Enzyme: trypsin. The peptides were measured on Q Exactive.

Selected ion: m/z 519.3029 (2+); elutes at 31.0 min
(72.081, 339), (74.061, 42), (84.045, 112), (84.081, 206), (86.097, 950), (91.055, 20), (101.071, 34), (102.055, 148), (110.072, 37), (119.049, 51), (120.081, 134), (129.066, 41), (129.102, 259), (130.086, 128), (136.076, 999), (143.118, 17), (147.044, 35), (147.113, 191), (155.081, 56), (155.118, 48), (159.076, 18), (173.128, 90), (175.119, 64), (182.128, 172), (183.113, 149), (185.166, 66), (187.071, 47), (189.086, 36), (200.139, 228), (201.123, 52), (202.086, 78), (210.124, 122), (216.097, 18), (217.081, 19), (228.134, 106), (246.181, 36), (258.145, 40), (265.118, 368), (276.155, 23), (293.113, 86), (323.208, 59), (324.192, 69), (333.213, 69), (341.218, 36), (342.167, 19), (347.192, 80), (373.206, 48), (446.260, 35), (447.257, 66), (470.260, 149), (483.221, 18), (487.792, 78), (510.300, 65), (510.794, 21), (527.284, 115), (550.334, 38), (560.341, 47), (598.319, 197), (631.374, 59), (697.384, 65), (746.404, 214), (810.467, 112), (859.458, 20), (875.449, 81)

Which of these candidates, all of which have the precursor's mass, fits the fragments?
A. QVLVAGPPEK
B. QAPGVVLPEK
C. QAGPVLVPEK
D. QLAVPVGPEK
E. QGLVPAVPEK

Answer: A
Matched b and y ions stand at 10 for A, 3 for B, 3 for C, 3 for D and 3 for E.

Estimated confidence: confident
Assignments: 86.097 L/I immonium, 72.081 V immonium, 129.102 y1-H2O, 200.139 a2, 84.081 K-NH3 immonium, 598.319 y6, 147.113 y1, 470.260 y4, 102.055 E immonium, 130.086 y1-NH3, 210.124 b2-H2O, 527.284 y5, 84.045 E-H2O immonium, 810.467 y8, 228.134 b2, 324.192 b3-NH3, 697.384 y7, 510.300 prec-H2O++, 323.208 b3-H2O, 155.081 int(GP), 373.206 y3, 129.066 int(AG), 258.145 y2-H2O, 550.334 b6-H2O, 341.218 b3, 101.071 a1, 276.155 y2, 510.794 prec-NH3++